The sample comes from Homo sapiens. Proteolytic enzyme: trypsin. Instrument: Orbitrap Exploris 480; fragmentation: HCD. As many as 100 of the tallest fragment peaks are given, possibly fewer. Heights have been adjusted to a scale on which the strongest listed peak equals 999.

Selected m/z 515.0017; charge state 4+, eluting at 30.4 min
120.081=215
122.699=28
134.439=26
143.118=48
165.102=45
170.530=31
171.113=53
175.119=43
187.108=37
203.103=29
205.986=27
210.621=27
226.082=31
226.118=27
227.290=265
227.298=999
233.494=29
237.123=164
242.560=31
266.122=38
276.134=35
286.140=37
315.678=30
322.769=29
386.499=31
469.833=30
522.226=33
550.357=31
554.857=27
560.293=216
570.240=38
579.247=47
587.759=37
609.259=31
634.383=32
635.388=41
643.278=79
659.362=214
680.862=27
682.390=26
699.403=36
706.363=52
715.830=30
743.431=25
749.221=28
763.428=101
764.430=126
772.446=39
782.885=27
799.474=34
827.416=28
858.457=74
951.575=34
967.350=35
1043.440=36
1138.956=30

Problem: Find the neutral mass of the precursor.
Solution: A neutral mass of 2055.978 Da follows from (m/z − 1.00728) × 4.

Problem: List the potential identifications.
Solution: FQEHTVDGENQIVFTHR
Conf.: 99%
Alternative assignments: none found

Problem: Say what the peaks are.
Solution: [(120.081, "imm(F)"), (175.119, "y1"), (276.134, "b2"), (522.226, "b9^2"), (560.293, "y4"), (570.240, "b10-H2O^2"), (579.247, "b10^2"), (643.278, "b5"), (659.362, "y5"), (772.446, "y6"), (1043.440, "b9")]

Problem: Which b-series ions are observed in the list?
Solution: b2, b5, b9 and b10.

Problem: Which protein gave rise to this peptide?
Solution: Tenascin (TNC, P24821), residues 87 to 103.